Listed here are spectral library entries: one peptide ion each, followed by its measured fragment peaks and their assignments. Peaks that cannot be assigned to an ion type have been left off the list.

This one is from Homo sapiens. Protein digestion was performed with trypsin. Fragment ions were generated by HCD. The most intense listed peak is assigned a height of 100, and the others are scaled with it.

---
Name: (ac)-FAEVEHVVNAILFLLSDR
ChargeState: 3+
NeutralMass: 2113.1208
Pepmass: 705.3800
mz: [158.093,162.091,175.119,201.123,229.119,233.128,233.165,261.158,377.177,390.164,450.246,490.260,534.261,569.779,603.346,750.414,755.332,854.404,863.499,953.465,976.582,1067.514,1138.555,1251.639,1260.737]
intensity: [4,12,56,5,6,8,12,6,13,10,5,61,41,25,53,100,12,23,85,26,8,13,78,33,9]
annotation: ["y1-NH3","a1","y1","int(LS)","int(EV)","a2","int(LF-CO)","int(LF)","y3","b3","int(HVVN)","y4","b9^2","b10^2","y5","y6","b6","b7","y7","b8","y8","b9","b10","b11","y11"]
Match probability: 99%

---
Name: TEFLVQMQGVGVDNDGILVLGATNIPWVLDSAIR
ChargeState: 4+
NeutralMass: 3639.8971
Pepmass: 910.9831
mz: [120.081,175.119,185.164,203.103,213.159,216.098,231.097,256.143,284.139,378.167,383.208,429.244,446.275,463.254,491.252,528.795,561.297,572.306,590.320,674.385,700.359,718.381,773.452,849.419,959.537,977.465,1034.491,1056.584,1133.571,1169.682,1190.578,1283.714,1384.744,1512.821]
intensity: [9,6,3,4,4,4,9,4,8,14,4,3,10,4,9,17,8,4,11,15,4,6,13,6,10,4,5,100,9,5,3,4,5,5]
annotation: ["F immonium","y1","int(LV-CO)","a2","int(LV)","int(TN)","b2","int(PW-CO)","int(PW)","b3","int(PWV)","y4-NH3","y4","a4","b4","y9^2","y5","b5-H2O","b5","y6","b6-H2O","b6","y7","b7","y8","b8","b9","y9","b10","y10","b11","y11","y12","y14"]
Match probability: 99%

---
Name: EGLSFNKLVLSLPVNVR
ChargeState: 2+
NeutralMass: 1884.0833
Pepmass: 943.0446
mz: [120.081,158.092,169.133,171.113,173.129,175.119,187.072,197.129,201.124,207.113,235.106,243.144,311.171,369.177,567.329,584.353,697.437,784.470,871.473,889.479,897.552,996.622,1109.705,1237.803,1351.846]
intensity: [90,11,16,11,15,59,19,27,23,18,14,13,16,21,18,59,20,62,21,12,81,100,67,18,16]
annotation: ["F immonium","y1-NH3","int(PV-CO)","int(GL)","int(LS-CO)","y1","b2","int(PV)","int(LS)","int(SF-CO)","int(SF)","int(NK)","int(PVN)","b4-H2O","y5-NH3","y5","y6","y7","b8-H2O","b8","y8","y9","y10","y11","y12"]
Match probability: 90%

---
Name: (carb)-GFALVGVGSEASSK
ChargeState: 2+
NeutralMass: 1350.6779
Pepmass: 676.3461
mz: [147.113,185.128,214.118,234.145,248.102,291.145,319.140,321.177,392.214,432.224,521.255,531.292,588.318,608.289,647.298,665.309,764.378,803.395,821.399,902.457,920.467,1033.551,1104.594]
intensity: [4,4,4,4,45,3,100,8,8,41,4,9,7,6,3,33,10,5,79,3,39,12,3]
annotation: ["y1","int(AL)","int(GVG)","y2","b2","a3","b3","y3","y4","b4","y5","b5","b6","y6","y7-H2O","y7","y8","y9-H2O","y9","y10-H2O","y10","y11","y12"]
Match probability: 99%

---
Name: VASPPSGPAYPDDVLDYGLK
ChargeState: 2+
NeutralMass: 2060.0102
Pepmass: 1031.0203
mz: [129.103,130.087,136.076,147.113,157.097,171.114,185.092,213.087,258.145,260.197,264.134,282.146,339.167,480.286,595.308,596.302,807.463,853.912,902.445,927.453,945.955,1134.576,1236.534,1297.626,1465.710,1522.721,1706.810]
intensity: [11,7,8,17,7,3,8,2,2,3,3,6,3,11,3,6,2,3,100,8,8,21,2,6,13,6,8]
annotation: ["y1-H2O","y1-NH3","Y immonium","y1","int(SP-CO)","b2","int(SP)","int(PD)","b3","y2","int(SPP-H2O)","int(SPP)","int(PPSG)","y4","y5","b7","y7","y16^2","y17^2","b10","y18^2","y10","b13-H2O","y11","y13","y14","y16"]
Match probability: 99%